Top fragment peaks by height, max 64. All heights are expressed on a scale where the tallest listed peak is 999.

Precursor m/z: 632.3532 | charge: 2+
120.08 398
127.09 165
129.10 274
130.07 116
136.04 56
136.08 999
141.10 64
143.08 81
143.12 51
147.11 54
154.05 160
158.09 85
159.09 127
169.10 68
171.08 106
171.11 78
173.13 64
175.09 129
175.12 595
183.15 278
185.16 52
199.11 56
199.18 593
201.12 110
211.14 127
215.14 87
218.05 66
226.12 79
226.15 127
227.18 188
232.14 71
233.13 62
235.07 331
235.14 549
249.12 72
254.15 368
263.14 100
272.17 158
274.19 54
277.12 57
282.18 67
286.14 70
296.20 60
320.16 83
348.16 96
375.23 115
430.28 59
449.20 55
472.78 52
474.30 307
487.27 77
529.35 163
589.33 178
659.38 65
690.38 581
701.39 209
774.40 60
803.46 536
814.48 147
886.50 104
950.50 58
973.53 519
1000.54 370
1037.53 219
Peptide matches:
  LLSM[Oxidation]ITDVTVR | 0.99
Monoisotopic mass: 1262.6904 Da
Error: +1.1 ppm
Matched intensity: 38%
Source protein: Uroporphyrinogen decarboxylase (PTSG_12432, F2UCL6)
Position in protein: 204-214
Species: Salpingoeca rosetta
Order taken from the database: none
Explained peaks:
  158.09 y1-NH3
  175.12 y1
  199.18 a2
  227.18 b2
  274.19 y2
  296.20 b3-H2O
  348.16 int. LSM[Oxidation]
  375.23 y3
  449.20 int. SM[Oxidation]IT
  474.30 y4
  589.33 y5
  690.38 y6
  803.46 y7
  886.50 y8-CH4SO
  950.50 y8
  973.53 y9-CH4SO
  1037.53 y9

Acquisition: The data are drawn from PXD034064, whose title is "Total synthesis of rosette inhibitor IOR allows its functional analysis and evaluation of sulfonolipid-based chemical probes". The digesting enzyme was trypsin.